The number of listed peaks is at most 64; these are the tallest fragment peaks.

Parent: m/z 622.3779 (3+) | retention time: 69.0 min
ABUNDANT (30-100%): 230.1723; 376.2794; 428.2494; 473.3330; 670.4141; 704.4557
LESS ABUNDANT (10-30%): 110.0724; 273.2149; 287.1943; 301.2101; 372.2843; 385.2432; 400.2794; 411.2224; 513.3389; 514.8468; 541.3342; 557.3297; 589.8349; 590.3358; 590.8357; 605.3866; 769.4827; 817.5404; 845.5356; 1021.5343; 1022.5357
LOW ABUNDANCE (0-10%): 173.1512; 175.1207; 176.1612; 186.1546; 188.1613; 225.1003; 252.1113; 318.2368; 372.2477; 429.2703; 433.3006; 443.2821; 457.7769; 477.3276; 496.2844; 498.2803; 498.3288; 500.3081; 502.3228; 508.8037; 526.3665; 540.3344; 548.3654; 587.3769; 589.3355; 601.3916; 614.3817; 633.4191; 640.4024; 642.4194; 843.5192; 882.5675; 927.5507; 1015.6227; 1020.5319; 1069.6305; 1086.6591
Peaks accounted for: y1 +K[TMT6plex] (376.28), y2 +P (473.33), y3 +N (587.38), b1 +[TMT6plex]-A (301.21), b2 +Q (429.27), b3 +A (500.31), b4 +G (557.33), b5 +L (670.41), b6 +V (769.48), b7 +I (882.57), a1 (273.21), a5 (642.42), imm. H (110.07), cleaved tag (230.17)
Peptide: [TMT6plex]-AQAGLVITASHNPK[TMT6plex] (confidence 0.99)
PTMs: a TMT 6/10/11-plex tag on the N-terminus and a TMT 6/10/11-plex tag on K14; Chemical formula: C77[13C]8H143N21[15N]2O23; Theoretical neutral mass: 1864.0936 Da; Mass error: +9.8 ppm; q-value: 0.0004; Protein's organism: Desulfitobacterium hafniense; Observed mass: 1864.112 Da; Order not fixed by the main ion series: T8-H11

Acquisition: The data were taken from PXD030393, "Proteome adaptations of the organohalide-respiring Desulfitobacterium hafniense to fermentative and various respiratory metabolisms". Sample origin: Desulfitobacterium hafniense DCB-2. The sample: strain: DCB-2; material: cells; extract: OFF-Gel peptide fraction; fraction: 12. Digestion of the proteins employed trypsin. The peptide ions were fragmented by HCD; the mass spectrometer was Orbitrap Fusion Lumos.